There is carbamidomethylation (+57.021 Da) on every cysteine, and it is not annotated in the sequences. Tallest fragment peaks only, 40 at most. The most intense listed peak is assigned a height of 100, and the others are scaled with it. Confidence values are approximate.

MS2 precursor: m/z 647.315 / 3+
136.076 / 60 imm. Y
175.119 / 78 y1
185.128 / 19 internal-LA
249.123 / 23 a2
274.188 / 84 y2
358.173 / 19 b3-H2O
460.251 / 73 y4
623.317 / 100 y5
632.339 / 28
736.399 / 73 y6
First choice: EFVEDLAEDGVIYGEVR
Certainty: fairly high, 90%
Modifications: none
Theoretical neutral mass: 1938.9211 Da
Share of listed intensity explained: 95%
Observed mass: 1938.923 Da
Order not shown by the fragments: E1-V11, G14-E15

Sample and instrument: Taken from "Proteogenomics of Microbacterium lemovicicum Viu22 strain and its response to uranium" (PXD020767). Sample: Microbacterium sp. LEw-1055. Sample details: strain: Viu22. Enzymatic digestion was performed using trypsin. What were the spectra measured on? Q Exactive HF.